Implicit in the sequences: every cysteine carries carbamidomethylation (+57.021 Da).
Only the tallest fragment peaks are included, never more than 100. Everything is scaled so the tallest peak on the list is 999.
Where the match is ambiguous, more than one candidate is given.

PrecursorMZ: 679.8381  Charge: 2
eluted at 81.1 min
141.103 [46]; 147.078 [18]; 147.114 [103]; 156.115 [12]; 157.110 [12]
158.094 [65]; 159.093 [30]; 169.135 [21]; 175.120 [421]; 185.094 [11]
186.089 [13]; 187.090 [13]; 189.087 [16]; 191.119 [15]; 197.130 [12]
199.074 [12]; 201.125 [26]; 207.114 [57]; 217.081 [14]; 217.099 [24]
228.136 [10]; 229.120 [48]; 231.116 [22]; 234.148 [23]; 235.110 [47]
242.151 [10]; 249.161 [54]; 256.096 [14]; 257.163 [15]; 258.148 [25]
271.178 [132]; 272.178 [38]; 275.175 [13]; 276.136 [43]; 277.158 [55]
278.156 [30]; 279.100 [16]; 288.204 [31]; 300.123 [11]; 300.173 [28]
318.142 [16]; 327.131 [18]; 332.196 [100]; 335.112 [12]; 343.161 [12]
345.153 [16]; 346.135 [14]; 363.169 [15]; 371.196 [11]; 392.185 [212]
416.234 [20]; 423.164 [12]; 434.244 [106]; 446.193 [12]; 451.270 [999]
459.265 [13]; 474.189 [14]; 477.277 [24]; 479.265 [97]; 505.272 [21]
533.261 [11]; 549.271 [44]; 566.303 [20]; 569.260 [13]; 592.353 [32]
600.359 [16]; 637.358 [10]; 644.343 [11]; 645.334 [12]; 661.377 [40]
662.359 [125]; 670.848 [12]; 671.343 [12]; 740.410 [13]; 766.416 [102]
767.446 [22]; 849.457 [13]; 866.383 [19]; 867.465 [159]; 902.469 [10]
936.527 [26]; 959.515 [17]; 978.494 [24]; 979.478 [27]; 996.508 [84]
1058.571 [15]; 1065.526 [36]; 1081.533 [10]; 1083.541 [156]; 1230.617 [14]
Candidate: GAFSETSSLFGQK
Assignment confidence: 99%
Modified residues: none
Elemental formula: C60H91N15O21
Monoisotopic mass: 1357.6514 Da
Mass error: +7.5 ppm
Intensity explained: 27%
Bonds covered: 10 of 12
Species: Bombyx mori
Neutral mass: 1357.662 Da
Explained peaks:
* 147.114 = y1
* 275.175 = y2
* 332.196 = y3
* 479.265 = y4
* 592.353 = y5
* 766.416 = y7
* 867.465 = y8
* 996.508 = y9
* 1083.541 = y10
* 1230.617 = y11
* 276.136 = b3
* 363.169 = b4
* 257.163 = y2-H2O
* 258.148 = y2-NH3
* 661.377 = y6-H2O
* 662.359 = y6-NH3
* 849.457 = y8-H2O
* 978.494 = y9-H2O
* 979.478 = y9-NH3
* 1065.526 = y10-H2O

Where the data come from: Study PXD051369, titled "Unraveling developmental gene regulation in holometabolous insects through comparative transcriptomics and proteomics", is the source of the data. The sample was sourced from Bombyx mori. The proteins were cleaved with trypsin. Instrument: Orbitrap Exploris 480 (fragmentation by HCD).